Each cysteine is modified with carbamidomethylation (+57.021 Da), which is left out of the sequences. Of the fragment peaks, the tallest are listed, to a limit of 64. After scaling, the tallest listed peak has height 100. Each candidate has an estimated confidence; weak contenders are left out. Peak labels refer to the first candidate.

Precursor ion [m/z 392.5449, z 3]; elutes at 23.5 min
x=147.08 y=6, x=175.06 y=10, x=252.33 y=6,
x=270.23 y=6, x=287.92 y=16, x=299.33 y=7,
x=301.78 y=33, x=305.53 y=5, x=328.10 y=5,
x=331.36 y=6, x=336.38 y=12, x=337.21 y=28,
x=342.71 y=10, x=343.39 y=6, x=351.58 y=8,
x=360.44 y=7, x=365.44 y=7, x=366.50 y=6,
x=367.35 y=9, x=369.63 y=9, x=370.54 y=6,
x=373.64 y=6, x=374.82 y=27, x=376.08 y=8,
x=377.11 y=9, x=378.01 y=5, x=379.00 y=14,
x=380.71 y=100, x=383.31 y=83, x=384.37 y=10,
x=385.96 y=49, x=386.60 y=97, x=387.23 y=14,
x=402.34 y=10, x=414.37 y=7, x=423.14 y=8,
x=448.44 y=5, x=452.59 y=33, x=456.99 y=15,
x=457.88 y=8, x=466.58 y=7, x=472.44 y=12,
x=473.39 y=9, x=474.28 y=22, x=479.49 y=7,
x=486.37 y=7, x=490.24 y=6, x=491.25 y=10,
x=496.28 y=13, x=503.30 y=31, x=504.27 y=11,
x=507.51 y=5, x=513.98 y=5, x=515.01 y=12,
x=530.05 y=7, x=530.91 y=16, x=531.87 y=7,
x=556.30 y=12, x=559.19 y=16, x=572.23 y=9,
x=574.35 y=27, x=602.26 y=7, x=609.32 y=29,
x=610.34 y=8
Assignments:
ion	m/z
y1	147.08
y3	331.36
y4	402.34
y5	503.30
y5^2	252.33
y6	574.35
y6^2	287.92
y7^2	351.58
b4	474.28
b5	602.26
b5^2	301.78
b6^2	337.21
parent-H2O^3	386.60
y5 M+1	504.27
Proposed sequence: RMGEQATALAK (confidence 99%)
Molecular formula: C48H86N16O16S
Theoretical neutral mass: 1174.6128 Da
Error: +0.0 ppm
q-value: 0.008

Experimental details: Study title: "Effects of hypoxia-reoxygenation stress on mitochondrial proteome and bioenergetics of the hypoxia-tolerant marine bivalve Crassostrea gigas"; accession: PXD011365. Species: Magallana gigas. The sample: material: gill mitochondria; extract: phosphoprotein-enriched mitochondrial proteins. Proteolysis was carried out with trypsin. Peptides were fragmented with CID. The fragment scans are low resolution (about ±0.5 m/z).